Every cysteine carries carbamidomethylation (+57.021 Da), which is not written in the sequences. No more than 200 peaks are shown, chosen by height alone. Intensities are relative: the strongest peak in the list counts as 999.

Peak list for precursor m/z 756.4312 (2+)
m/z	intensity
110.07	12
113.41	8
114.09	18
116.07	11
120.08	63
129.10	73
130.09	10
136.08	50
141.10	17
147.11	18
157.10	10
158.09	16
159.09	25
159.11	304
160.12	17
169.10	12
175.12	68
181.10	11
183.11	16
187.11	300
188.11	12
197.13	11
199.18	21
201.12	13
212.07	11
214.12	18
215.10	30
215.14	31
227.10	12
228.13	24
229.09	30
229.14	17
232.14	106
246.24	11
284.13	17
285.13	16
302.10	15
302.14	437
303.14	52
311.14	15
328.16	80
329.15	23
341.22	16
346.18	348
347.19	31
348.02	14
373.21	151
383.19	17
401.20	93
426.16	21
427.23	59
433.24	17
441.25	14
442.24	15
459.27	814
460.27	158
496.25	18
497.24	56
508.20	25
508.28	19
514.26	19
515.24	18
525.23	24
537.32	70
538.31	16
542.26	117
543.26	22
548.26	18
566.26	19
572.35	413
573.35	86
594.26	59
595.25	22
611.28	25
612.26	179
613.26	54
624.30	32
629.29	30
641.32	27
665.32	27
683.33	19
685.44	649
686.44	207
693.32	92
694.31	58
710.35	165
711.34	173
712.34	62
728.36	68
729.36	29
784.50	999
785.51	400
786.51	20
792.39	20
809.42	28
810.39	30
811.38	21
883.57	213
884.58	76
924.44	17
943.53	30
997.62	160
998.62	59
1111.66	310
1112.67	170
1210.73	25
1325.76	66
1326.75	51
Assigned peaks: y1 175.12; y2 232.14; y3 346.18; y4 459.27; y5 572.35; y6 685.44; y7 784.50; y8 883.57; y9 997.62; y10 1111.66; y11 1210.73; y12 1325.76; b2 187.11; b3 302.14; b4 401.20; b5 515.24; b6 629.29; b7 728.36; y1-NH3 158.09; y4-NH3 442.24; b2-H2O 169.10; b3-H2O 284.13; b4-H2O 383.19; b5-H2O 497.24; b6-H2O 611.28; b6-NH3 612.26; b7-H2O 710.35; b7-NH3 711.34; b8-H2O 809.42; a2 159.11; a4 373.21; int VN 214.12; int VD 215.10; int LN 228.13; int NN 229.09; int VNN 328.16; int ILN 341.22; int VNNV 427.23; a2 13C 160.12; b2 13C 188.11; b3 13C 303.14; y3 13C 347.19; y4 13C 460.27; y5 13C 573.35; b6-NH3 13C 613.26; y6 13C 686.44; b7-NH3 13C 712.34; b7 13C 729.36; y7 13C 785.51; y7 13C2 786.51; y8 13C 884.58; y9 13C 998.62; y10 13C 1112.67
Interpretation: SVDVNNVVLILNGR, very strong
PTMs: none
Precursor error: +0.7 ppm
Species: Homo sapiens
Measured neutral mass: 1510.848 Da
Stretches of unproven order: S1-V2

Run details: The sample was prepared from Homo sapiens. The method of fragmentation was HCD.